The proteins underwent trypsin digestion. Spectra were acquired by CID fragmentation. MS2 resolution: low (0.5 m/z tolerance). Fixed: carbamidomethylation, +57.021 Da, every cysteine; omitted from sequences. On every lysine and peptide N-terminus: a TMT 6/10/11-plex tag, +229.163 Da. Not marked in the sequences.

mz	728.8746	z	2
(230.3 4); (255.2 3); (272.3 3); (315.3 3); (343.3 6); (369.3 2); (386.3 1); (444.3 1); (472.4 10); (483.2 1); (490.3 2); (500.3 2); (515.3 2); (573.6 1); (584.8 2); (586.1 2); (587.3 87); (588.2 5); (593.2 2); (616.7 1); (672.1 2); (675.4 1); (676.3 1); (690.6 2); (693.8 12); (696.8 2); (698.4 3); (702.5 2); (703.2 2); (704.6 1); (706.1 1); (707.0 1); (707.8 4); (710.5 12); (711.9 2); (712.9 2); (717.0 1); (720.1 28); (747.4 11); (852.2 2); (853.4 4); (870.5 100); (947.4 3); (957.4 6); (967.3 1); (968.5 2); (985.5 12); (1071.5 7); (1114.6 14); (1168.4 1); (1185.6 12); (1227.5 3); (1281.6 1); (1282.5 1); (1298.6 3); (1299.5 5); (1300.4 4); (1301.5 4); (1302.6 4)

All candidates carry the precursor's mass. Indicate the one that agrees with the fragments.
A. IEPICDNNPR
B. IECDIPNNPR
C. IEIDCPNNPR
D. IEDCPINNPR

The answer is D, IEDCPINNPR. The number of matched b and y ions is 12 for A, 13 for B, 11 for C and 15 for D.

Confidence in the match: 99%
Annotated peaks:
870.5  y7
587.3  b3
720.1  precursor-H2O++
1114.6  y9
1185.6  b8
710.5  y6
985.5  y8
747.4  b4
472.4  b2
1071.5  b7
343.3  b1
957.4  b6
588.2  b3 isotope
272.3  y2
255.2  y2-NH3
315.3  a1
369.3  y3-NH3
500.3  y4
386.3  y3